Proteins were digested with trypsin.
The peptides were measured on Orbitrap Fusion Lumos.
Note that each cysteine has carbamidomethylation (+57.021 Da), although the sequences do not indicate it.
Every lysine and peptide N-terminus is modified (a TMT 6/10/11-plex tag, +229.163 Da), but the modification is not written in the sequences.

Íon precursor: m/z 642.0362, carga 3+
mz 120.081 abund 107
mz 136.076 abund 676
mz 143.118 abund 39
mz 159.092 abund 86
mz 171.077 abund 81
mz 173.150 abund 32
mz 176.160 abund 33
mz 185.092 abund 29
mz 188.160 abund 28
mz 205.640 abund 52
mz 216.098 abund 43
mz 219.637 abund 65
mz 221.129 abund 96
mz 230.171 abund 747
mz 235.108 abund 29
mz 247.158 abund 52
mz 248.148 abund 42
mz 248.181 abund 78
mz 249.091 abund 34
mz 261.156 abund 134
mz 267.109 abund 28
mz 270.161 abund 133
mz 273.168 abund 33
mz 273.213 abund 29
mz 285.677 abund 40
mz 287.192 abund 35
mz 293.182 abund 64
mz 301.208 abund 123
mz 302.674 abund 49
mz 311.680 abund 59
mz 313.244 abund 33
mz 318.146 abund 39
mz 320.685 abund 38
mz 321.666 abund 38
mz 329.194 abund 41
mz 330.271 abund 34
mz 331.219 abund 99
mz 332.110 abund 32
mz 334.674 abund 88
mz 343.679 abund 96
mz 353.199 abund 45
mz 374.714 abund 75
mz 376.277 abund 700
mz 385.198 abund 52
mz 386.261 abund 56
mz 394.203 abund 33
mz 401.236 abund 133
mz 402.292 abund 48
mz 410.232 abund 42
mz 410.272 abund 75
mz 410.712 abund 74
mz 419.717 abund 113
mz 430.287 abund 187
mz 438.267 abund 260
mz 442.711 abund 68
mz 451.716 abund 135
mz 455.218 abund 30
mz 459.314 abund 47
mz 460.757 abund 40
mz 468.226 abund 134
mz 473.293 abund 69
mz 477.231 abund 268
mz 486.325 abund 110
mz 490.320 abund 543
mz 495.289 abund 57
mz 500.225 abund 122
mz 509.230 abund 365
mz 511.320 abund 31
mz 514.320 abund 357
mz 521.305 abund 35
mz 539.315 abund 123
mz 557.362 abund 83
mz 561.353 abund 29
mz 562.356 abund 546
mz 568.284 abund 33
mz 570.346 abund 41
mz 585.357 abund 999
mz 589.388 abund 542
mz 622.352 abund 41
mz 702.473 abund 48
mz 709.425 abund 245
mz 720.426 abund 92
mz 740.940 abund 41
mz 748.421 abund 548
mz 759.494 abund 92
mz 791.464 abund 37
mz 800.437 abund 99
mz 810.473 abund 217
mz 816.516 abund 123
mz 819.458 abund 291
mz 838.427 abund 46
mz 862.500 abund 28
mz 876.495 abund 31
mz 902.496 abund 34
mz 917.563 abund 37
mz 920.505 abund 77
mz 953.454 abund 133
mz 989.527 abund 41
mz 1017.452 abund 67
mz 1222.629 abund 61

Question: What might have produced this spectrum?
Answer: GNLAYATSTGGIVNK
ID confidence: firm

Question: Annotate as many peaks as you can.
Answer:
* 585.36 = b_4
* 230.17 = intact tag
* 376.28 = y_1
* 136.08 = Y immonium
* 748.42 = b_5
* 490.32 = y_2
* 589.39 = y_3
* 514.32 = b_3
* 819.46 = b_6
* 401.24 = b_2
* 816.52 = y_6
* 486.33 = a_3
* 720.43 = a_5
* 759.49 = y_5
* 557.36 = a_4
* 920.51 = b_7
* 473.29 = y_2-NH3
* 1222.63 = b_11
* 702.47 = y_4
* 216.10 = int(TGG)
* 989.53 = b_8-H2O
* 791.46 = a_6
* 917.56 = y_7
* 287.19 = b_1
* 902.50 = b_7-H2O
* 235.11 = int(AY)
Probable co-eluting peptide: AHTM[Oxidation]TDDVTFWK [z=3] - b_2 438.27, b_3 539.32, y_2 562.36, y_3 709.43, y_4 810.47, b_7 1017.45